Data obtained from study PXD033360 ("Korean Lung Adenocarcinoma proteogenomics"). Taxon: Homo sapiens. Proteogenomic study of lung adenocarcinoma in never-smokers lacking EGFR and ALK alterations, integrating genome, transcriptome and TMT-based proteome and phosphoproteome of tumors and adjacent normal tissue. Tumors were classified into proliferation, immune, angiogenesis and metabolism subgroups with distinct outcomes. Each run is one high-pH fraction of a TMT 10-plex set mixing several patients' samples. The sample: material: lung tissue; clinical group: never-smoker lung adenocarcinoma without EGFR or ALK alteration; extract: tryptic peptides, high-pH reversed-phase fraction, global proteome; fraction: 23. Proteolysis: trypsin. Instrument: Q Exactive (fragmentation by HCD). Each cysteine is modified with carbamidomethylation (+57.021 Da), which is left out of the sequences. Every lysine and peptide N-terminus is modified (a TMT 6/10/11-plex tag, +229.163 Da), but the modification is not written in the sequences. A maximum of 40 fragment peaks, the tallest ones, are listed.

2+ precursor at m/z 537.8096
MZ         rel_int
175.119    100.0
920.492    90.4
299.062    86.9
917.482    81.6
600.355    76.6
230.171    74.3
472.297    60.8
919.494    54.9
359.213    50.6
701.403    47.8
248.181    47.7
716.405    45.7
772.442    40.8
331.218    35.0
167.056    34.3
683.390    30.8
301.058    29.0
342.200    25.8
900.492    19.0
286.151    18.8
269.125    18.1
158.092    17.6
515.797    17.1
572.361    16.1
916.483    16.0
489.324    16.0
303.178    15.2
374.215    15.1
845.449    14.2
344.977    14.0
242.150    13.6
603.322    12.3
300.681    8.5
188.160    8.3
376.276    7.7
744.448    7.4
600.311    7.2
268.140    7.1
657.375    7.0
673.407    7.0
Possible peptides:
- ELQTAQR | 99%
Elemental formula: C42[13C]4H80N13[15N]O15 | Explained intensity: 54% | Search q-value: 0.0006 | Protein match: Integrator complex subunit 1 (INTS1, Q8N201) | Observed mass: 1073.605 Da
Explained peaks: 158.092 y1-NH3, 175.119 y1, 230.171 whole tag, 242.150 int(LQ), 286.151 y2-NH3, 303.178 y2, 331.218 a1, 359.213 b1, 374.215 y3, 472.297 b2, 572.361 a3, 600.355 b3, 603.322 y5, 673.407 a4, 683.390 b4-H2O, 701.403 b4, 716.405 y6, 744.448 a5, 772.442 b5, 900.492 b6